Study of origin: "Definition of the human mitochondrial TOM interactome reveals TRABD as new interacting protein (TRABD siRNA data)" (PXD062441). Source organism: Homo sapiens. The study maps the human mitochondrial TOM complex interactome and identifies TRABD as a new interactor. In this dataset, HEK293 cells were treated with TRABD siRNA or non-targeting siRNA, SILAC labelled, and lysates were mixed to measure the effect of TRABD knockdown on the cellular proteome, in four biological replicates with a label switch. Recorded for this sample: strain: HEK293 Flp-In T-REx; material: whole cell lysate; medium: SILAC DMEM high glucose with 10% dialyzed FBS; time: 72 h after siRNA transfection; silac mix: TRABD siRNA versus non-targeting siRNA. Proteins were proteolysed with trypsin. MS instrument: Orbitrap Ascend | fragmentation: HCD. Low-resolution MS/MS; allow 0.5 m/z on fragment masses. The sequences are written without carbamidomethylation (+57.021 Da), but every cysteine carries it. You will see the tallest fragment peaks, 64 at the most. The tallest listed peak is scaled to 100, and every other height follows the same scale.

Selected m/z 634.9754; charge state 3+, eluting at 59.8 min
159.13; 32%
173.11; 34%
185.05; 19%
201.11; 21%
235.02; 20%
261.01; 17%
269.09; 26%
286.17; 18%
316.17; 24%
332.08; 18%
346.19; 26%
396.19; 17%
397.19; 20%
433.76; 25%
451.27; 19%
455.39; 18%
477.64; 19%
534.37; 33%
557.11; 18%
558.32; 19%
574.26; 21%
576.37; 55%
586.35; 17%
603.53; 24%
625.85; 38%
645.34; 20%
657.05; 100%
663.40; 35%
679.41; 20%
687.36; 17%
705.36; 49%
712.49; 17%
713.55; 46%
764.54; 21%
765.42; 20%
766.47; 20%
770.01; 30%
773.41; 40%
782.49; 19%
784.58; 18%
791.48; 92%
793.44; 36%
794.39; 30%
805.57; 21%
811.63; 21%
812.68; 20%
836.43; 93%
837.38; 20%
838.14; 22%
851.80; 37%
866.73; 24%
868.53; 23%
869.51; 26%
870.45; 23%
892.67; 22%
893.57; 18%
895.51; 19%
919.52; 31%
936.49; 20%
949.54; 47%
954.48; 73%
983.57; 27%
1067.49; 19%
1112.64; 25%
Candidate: HPVSLEQYLMEGSYNK[Label:13C(6)15N(2)]
Certainty: 0.99
Elemental formula: C78[13C]6H127N19[15N]2O27S; Calculated mass: 1901.9073 Da; Matched intensity: 39%; Bond coverage: 7 of 15; Protein match: 26S proteasome non-ATPase regulatory subunit 8 (PSMD8, P48556); Location: 228-243; Organism: Homo sapiens; Precursor neutral mass: 1901.904 Da
Matched peaks:
y7	836.43
b7	791.48
b8	954.48
y5	576.37
y6	705.36
y8	949.54
b7-18	773.41
b6	663.40
b5 or b9^2+	534.37
y2	269.09
y9	1112.64
b3-18	316.17
b8-18	936.49
y7 13C	837.38
b6-18	645.34
y5-18	558.32
y9^2+	557.11
y6-18	687.36
b7^2+	396.19